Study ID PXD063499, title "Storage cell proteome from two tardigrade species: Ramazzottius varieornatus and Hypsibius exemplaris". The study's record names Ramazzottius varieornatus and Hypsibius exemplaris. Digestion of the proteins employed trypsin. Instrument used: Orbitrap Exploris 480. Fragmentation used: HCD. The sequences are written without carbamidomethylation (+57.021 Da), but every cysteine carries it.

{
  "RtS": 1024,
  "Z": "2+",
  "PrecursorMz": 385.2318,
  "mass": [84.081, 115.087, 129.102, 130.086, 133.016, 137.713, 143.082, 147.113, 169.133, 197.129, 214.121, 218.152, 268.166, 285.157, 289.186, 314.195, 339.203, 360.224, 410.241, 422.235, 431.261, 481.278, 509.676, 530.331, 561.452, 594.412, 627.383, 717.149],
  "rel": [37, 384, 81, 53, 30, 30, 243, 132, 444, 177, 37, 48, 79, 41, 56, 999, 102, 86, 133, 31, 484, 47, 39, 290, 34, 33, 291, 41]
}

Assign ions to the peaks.
147.113 is y1, 218.152 is y2, 289.186 is y3, 360.224 is y4, 431.261 is y5, 530.331 is y6, 627.383 is y7, 314.195 is y7 2+, 143.082 is b2, 339.203 is b4, 410.241 is b5, 481.278 is b6, 129.102 is y1-H2O, 130.086 is y1-NH3, 115.087 is a2, 169.133 is PV-CO internal, 197.129 is PV internal, 214.121 is AAA internal, 268.166 is APV internal, 285.157 is AAAA internal, 84.081 is imm(K-NH3)

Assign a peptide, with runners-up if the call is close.
AAPVAAAAK
Reliability: firm

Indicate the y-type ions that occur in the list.
y1, y2, y3, y4, y5, y6 and y7.

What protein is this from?
Small ribosomal subunit protein eS6 (BV898_01885, A0A1W0X9Z0, Hypsibius exemplaris), residues 321 to 329.

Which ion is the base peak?
The peak at m/z 314.195 is assigned to y7 2+, which represents the last 7 residues (PVAAAAK), charge 2+.